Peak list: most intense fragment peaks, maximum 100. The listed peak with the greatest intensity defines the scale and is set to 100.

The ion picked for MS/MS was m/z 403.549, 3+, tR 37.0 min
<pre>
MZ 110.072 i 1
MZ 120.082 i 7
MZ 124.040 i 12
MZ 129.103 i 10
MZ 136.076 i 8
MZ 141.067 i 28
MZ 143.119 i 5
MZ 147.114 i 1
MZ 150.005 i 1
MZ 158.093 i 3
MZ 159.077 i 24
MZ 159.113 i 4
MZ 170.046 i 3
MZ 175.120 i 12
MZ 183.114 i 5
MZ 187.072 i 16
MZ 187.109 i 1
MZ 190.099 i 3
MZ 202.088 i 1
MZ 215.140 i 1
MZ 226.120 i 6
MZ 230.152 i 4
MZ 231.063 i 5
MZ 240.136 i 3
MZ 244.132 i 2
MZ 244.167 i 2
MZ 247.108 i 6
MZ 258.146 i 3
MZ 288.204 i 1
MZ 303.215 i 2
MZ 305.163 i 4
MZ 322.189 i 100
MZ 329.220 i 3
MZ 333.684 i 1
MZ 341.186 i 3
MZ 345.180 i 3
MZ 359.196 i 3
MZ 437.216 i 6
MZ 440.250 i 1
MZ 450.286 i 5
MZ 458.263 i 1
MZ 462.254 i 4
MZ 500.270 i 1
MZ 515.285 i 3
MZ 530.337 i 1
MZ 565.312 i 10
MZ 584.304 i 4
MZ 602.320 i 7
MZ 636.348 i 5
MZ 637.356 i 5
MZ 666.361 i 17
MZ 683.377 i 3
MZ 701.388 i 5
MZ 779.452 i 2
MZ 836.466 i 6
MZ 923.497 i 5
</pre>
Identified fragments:
175.12: y1+
322.19: y2+
437.22: y3+
565.31: y4+
666.36: y5+
333.68: y5++
779.45: y6+
836.47: y7+
923.50: y8+
462.25: y8++
187.07: b2+
158.09: y1-NH3+
305.16: y2-NH3+
159.08: a2+
258.15: a3+
159.11: internal VS-CO
187.11: internal VS
215.14: internal LT
230.15: internal TK
244.13: internal KD
345.18: internal TKD
359.20: internal SGLT
458.26: internal LTKD
120.08: immonium F
Putative peptide: GEVSGLTKDFR
Conf.: 99%
PTMs: none
Molecular formula: C52H85N15O18
Calculated monoisotopic mass: 1207.6197 Da
Protein match: Threonylcarbamoyladenosine tRNA methylthiotransferase (CDKAL1, Q5VV42)
Protein positions: 509-519
Order taken from the database: G1-E2

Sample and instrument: Material from Homo sapiens was analysed. The digesting enzyme was trypsin. Ions fragmented via HCD.